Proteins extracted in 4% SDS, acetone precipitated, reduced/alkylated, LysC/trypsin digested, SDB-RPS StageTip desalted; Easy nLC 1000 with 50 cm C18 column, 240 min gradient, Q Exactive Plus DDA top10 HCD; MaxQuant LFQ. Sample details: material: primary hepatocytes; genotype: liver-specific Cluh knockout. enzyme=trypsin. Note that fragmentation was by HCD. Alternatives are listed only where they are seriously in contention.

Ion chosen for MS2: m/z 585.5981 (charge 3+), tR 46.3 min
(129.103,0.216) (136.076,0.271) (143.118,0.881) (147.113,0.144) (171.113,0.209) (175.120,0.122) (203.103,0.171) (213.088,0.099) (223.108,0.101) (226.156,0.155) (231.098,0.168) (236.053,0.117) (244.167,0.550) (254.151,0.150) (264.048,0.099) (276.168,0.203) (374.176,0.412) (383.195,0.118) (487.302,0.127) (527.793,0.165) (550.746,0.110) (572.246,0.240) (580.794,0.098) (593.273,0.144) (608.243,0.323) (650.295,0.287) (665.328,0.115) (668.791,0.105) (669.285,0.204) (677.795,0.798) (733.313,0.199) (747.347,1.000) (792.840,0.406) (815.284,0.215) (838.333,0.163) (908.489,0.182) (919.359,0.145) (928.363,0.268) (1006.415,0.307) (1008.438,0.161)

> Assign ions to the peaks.
y1 +R 175.120
y2 +T 276.168
y5 +GME 593.273
y6 +G 650.295
y7 +P 747.347
y7^2 374.176
y11^2 572.246
y13^2 +PN 677.795
y15^2 +TE 792.840
b2 +GL 171.113
b10 1008.438
y13-H2O^2 668.791
y13-NH3^2 669.285
y14-H2O^2 733.313
b3-H2O 254.151
b4-H2O 383.195
a2 143.118
a3 244.167
internal-TE-CO 203.103
internal-DP 213.088
internal-TE 231.098
internal-PNHGSD 608.243

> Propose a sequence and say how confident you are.
GLTEPNHGSDPGGMETR
Confidence: almost certain, 99%

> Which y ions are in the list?
y1, y2, y5, y6, y7, y11, y13 and y15.

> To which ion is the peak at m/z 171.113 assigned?
What appears at m/z 171.113 is b2, namely the first 2 residues (GL), charge 1+.

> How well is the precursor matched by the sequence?
The theoretical m/z is 585.5969, which gives an error of +2.0 ppm.